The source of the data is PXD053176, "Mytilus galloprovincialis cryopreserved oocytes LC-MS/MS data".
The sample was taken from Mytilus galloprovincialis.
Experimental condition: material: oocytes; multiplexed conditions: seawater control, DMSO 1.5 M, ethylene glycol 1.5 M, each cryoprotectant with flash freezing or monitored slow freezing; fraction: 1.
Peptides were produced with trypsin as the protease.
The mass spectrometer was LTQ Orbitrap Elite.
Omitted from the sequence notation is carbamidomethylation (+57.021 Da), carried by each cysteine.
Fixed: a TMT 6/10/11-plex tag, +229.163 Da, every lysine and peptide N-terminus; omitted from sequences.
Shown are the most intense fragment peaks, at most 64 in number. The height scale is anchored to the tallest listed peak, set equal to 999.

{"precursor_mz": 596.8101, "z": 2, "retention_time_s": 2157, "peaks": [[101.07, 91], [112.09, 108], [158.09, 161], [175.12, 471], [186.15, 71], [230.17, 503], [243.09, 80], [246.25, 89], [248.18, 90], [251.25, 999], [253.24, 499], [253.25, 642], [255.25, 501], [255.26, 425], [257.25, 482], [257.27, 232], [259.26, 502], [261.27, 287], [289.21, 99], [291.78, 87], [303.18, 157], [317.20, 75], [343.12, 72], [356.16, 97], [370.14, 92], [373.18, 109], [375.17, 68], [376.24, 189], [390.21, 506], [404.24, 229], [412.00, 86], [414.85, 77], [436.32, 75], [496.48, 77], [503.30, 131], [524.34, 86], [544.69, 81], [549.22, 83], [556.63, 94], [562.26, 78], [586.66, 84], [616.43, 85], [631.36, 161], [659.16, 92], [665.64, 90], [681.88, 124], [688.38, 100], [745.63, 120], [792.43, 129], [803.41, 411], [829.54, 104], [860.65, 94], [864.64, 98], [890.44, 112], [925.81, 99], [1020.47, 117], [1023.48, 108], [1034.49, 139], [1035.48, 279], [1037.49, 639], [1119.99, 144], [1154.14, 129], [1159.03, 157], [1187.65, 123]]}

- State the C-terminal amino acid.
  R, that is, arginine.

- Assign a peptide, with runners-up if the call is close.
  1. SSVQGDSQR | 0.99

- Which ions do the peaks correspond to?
  - 101.07: imm(Q)
- 112.09: imm(R-NH3)
- 158.09: y1-NH3+
- 175.12: y1+
- 230.17: intact tag
- 289.21: a1+
- 303.18: y2+
- 317.20: b1+
- 373.18: y3-NH3+
- 376.24: a2+
- 390.21: y3+
- 404.24: b2+
- 503.30: b3+
- 562.26: y5+
- 631.36: b4+
- 688.38: b5+
- 803.41: b6+
- 890.44: b7+

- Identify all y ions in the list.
  y1, y2, y3 and y5.